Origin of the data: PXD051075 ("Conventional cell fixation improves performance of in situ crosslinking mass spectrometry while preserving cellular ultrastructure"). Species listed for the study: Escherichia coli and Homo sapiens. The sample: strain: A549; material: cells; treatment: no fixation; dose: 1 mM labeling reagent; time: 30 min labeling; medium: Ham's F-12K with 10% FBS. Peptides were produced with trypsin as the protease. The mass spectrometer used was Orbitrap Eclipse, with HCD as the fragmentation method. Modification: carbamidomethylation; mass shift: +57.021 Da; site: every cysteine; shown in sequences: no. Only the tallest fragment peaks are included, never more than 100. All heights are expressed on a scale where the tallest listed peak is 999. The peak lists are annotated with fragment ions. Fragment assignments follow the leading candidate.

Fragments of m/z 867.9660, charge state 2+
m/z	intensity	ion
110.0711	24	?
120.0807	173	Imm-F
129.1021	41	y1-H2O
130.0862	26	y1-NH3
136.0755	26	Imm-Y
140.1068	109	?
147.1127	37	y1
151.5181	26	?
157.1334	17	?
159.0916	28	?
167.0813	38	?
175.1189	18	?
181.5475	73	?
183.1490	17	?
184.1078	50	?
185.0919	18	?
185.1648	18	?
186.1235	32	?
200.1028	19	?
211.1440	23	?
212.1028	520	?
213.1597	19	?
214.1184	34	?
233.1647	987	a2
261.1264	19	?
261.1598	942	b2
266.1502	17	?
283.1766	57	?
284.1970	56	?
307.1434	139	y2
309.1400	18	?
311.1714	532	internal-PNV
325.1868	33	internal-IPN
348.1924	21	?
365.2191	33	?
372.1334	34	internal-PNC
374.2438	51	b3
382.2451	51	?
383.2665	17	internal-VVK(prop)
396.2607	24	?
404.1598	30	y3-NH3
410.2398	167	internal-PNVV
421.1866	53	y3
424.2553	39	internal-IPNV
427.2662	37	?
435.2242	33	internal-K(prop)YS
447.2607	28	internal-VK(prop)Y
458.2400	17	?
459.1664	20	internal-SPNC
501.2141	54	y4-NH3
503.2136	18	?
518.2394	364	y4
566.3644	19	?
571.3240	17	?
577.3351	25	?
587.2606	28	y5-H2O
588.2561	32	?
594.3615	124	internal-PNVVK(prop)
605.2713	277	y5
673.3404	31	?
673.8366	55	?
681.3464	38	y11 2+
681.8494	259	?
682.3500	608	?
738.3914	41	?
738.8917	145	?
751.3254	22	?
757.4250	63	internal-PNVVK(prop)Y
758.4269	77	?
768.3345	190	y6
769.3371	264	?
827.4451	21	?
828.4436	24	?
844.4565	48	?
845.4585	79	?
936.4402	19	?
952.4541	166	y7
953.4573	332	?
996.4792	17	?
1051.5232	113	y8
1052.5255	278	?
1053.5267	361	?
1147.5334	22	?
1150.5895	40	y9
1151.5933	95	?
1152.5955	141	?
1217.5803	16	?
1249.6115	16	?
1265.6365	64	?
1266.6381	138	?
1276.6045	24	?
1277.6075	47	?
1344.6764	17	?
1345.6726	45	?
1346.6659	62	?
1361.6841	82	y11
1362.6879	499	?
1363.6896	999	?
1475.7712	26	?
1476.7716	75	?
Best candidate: FIIPNVVK(prop)YSPNCK
Match confidence: 90%
Elemental formula: C81H127N19O21S | Monoisotopic mass: 1733.9175 Da | Explained intensity: 43% | Bond coverage: 11 of 13 | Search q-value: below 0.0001 | Neutral mass: 1733.917 Da | Residues whose order the peaks leave open: F1-I2, P4-N5